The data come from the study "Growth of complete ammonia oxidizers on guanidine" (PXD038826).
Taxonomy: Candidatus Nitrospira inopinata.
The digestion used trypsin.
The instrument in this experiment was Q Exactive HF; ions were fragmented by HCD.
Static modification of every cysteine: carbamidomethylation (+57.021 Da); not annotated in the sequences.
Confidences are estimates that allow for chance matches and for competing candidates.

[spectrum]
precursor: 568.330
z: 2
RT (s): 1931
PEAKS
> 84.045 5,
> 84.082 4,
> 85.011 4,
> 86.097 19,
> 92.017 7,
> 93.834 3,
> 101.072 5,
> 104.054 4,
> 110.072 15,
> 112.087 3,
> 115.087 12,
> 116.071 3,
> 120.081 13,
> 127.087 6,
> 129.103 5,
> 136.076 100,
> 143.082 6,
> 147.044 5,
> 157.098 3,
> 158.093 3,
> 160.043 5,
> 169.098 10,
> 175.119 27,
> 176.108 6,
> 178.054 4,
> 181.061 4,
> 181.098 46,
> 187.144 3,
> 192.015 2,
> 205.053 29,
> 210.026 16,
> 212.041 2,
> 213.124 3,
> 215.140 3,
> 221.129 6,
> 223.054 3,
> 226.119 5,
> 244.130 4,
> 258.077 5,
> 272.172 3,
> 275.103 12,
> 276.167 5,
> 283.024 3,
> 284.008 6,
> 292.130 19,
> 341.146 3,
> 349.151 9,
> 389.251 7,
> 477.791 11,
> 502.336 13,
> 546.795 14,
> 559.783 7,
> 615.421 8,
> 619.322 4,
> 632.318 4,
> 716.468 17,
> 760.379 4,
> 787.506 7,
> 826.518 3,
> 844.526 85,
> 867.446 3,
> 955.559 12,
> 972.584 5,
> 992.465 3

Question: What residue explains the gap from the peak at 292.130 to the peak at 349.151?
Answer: The spacing of 57.021 matches glycine (G), whose residue mass is 57.021.

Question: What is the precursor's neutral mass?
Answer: It is 1134.645 Da, since (m/z − 1.00728) × 2 gives that value.

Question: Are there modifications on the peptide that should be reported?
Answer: Nope.

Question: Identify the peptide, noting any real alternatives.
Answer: YQGATILLTR (confidence 0.99)

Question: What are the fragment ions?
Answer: 84.045 is imm(Q-17) | 86.097 is imm(L/I) | 101.072 is imm(Q) | 112.087 is imm(R-17) | 136.076 is imm(Y) | 158.093 is y1-17 | 175.119 is y1 | 187.144 is TI-28 internal | 215.140 is TI internal | 275.103 is b2-17 | 276.167 is y2 | 292.130 is b2 | 349.151 is b3 | 389.251 is y3 | 477.791 is y9-18^2+ | 502.336 is y4 | 615.421 is y5 | 716.468 is y6 | 787.506 is y7 | 826.518 is y8-18 | 844.526 is y8 | 955.559 is y9-17 | 972.584 is y9

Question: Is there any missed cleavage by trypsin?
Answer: Missed cleavages: none.

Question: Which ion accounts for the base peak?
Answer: Ion imm(Y) is the peak at m/z 136.076: the immonium ion of tyrosine.

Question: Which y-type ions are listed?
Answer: y1, y2, y3, y4, y5, y6, y7, y8 and y9.

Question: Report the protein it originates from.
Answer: 3-isopropylmalate dehydratase small subunit (leuD, A0A0S4KR39), residues 65 to 74.